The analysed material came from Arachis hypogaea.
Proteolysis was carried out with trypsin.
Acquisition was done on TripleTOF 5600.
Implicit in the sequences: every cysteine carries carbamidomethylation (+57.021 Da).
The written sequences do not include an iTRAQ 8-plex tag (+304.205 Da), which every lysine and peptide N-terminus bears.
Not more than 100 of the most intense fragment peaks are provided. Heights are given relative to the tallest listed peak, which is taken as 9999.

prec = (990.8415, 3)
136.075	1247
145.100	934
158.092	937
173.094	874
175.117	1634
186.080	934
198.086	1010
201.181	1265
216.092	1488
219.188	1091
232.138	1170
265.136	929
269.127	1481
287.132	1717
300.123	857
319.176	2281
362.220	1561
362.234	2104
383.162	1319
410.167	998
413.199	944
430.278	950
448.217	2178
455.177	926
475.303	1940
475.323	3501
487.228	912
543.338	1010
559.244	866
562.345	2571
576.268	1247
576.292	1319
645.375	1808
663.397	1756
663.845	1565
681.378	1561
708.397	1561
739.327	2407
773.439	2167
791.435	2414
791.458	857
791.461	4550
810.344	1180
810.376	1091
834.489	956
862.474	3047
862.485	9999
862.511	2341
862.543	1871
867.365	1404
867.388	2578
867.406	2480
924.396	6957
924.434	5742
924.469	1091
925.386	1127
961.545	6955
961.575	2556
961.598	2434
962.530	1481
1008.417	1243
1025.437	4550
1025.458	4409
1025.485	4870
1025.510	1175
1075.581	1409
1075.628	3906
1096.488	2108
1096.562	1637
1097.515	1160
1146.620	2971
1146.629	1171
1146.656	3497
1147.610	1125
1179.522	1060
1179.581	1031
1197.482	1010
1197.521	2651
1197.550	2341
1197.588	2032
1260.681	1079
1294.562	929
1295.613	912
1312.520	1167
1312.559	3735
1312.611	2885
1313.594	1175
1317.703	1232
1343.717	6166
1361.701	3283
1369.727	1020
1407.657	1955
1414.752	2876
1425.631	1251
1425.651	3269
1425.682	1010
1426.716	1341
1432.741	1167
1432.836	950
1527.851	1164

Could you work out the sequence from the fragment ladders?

A precursor at m/z 990.8415 with charge 3+ means a neutral mass of 2969.503 Da.

y series, C-terminal end first, starting from the mass of water plus a proton (19.018):
y1 175.117: +156.099 = R
y2 232.138: +57.021 = G
y3 319.176: +87.038 = S
y4 448.217: +129.041 = E
y5 576.268: +128.051 = Q
y6 739.327: +163.059 = Y
y7 810.376: +71.049 = A
y8 867.388: +57.012 = G
y10 1025.458: +158.070 = a gap (could be A + S, or G + T, in either order)
y11 1096.488: +71.030 = A
y12 1197.550: +101.062 = T
y13 1312.559: +115.009 = D
y14 1425.651: +113.092 = L/I
Final y -> MH+: 1544.86 = a gap, not read here

Here is the b series, read from the N-terminus and starting from a proton (1.007):
b1 362.234: +361.227 = G with the terminal +304.21
b2 475.323: +113.089 = L/I
b3 562.345: +87.022 = S
b4 663.397: +101.052 = T
b5 791.458: +128.061 = Q
b6 862.485: +71.027 = A
b8 1075.581: +213.096 = a gap (could be N + V, in either order)
b9 1146.629: +71.048 = A
b10 1260.681: +114.052 = N

From b 1260.681, y 1425.651 and the neutral mass: 285.19 = a gap, not read here

From these steps alone: GLSTQA<213.096>AN<285.19>LDTA<158.070>GAYQESGR. L = Leu or Ile.

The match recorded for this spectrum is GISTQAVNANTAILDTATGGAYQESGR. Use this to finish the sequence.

VN weighs 213.111, for the gap of 213.096.
TAI weighs 285.169, for the gap of 285.19.
TG weighs 158.069, for the gap of 158.070.
Calculated mass 2969.500 Da; observed 2969.503 Da.

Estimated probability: 0.99
Fragment annotation:
175.117  y(1)
232.138  y(2)
319.176  y(3)
448.217  y(4)
576.268  y(5)
739.327  y(6)
810.376  y(7)
867.388  y(8)
924.434  y(9)
1025.458  y(10)
1096.488  y(11)
1197.550  y(12)
1312.559  y(13)
1425.651  y(14)
362.234  b(1)
475.323  b(2)
562.345  b(3)
663.397  b(4)
791.458  b(5)
862.485  b(6)
961.575  b(7)
1075.581  b(8)
1146.629  b(9)
1260.681  b(10)
1361.701  b(11)
1432.741  b(12)
158.092  y(1)-NH3
216.092  y(4)-NH3++
559.244  y(5)-NH3
1008.417  y(10)-NH3
1179.522  y(12)-H2O
1294.562  y(13)-H2O
1407.657  y(14)-H2O
645.375  b(4)-H2O
773.439  b(5)-H2O
1343.717  b(11)-H2O
1414.752  b(12)-H2O
1527.851  b(13)-H2O
834.489  a(6)
287.132  internal ANT
136.075  imm. Y